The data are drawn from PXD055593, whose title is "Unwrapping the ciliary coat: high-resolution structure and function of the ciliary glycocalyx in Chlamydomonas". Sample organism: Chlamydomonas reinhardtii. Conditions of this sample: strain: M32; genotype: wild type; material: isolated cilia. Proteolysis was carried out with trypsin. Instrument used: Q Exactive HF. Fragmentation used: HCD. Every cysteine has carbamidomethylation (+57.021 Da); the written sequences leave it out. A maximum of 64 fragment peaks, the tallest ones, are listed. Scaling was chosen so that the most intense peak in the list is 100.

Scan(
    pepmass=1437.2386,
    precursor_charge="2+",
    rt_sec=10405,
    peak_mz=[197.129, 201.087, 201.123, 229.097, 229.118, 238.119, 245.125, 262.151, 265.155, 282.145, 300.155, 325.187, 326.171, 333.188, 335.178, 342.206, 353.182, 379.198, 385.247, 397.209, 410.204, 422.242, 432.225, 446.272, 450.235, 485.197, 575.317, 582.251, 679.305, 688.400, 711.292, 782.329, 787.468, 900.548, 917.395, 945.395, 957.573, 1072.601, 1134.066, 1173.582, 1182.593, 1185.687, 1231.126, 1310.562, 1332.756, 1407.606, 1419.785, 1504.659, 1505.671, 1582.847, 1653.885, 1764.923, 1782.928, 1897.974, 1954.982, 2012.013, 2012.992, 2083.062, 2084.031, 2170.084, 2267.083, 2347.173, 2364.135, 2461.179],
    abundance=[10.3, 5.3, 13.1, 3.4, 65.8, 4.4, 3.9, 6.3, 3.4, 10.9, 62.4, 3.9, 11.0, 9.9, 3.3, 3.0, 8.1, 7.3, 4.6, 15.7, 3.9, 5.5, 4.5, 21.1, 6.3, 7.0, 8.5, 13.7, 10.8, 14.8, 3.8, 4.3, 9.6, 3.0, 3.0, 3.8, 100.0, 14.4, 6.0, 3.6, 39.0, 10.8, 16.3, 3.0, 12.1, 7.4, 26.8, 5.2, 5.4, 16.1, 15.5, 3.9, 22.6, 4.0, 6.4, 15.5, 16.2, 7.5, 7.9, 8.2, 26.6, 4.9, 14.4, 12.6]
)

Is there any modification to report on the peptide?
No, there is none to report.

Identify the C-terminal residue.
Arginine, i.e. R.

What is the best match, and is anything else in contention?
VEALPPPSAGGDEAYSFLDGLVLELASR
Estimated probability: 99%
Could also be: n/a

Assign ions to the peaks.
201.087 (int EA) | 201.123 (a2) | 229.118 (b2) | 245.125 (y2-NH3) | 262.151 (y2) | 282.145 (b3-H2O) | 300.155 (b3) | 333.188 (y3) | 353.182 (int PPSA) | 379.198 (int PPPS) | 410.204 (int PPSAG) | 446.272 (y4) | 450.235 (int PPPSA) | 485.197 (int PSAGGD) | 575.317 (y5) | 688.400 (y6) | 787.468 (y7) | 900.548 (y8) | 957.573 (y9) | 1072.601 (y10) | 1134.066 (y22++) | 1173.582 (y23-H2O++) | 1182.593 (y23++) | 1185.687 (y11) | 1231.126 (y24++) | 1332.756 (y12) | 1419.785 (y13) | 1582.847 (y14) | 1653.885 (y15) | 1764.923 (y16-H2O) | 1782.928 (y16) | 1897.974 (y17) | 1954.982 (y18) | 2012.013 (y19) | 2170.084 (y21) | 2347.173 (y23-NH3)